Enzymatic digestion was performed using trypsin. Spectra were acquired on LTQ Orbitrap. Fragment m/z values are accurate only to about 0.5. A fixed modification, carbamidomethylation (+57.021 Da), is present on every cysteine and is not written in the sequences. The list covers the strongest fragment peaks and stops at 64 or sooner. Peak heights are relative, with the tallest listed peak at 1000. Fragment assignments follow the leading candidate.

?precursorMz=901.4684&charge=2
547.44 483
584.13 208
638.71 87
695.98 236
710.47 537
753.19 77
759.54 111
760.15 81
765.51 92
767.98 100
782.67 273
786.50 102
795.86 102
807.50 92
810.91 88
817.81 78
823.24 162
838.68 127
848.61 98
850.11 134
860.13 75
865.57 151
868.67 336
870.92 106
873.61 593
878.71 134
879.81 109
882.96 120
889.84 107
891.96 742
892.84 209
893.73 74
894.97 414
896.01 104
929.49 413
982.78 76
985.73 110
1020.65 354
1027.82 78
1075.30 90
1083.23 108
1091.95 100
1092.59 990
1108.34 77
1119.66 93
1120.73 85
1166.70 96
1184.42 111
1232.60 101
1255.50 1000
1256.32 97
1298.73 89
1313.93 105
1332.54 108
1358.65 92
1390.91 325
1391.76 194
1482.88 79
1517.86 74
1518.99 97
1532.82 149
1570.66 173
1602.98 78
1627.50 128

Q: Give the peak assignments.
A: 547.44 is y_5, 710.47 is y_6, 765.51 is b_8-NH3, 782.67 is b_8, 873.61 is y_7, 929.49 is b_9, 1020.65 is y_8, 1092.59 is b_10, 1119.66 is y_9, 1232.60 is y_10, 1255.50 is b_11, 1256.32 is b_11 isotope, 1482.88 is b_13-NH3, 1570.66 is b_14

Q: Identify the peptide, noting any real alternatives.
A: NALAEALVFYYPFAGR
Confidence: confident, 99%

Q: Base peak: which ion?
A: Identity of m/z 1255.50: b_11 - the first 11 residues (NALAEALVFYY), charge 1+.

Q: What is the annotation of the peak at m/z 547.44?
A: The annotation at m/z 547.44 is y_5, which stands for the last 5 residues (PFAGR), charge 1+.

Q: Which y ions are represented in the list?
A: y5, y6, y7, y8, y9 and y10.

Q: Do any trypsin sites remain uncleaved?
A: Missed cleavages: none.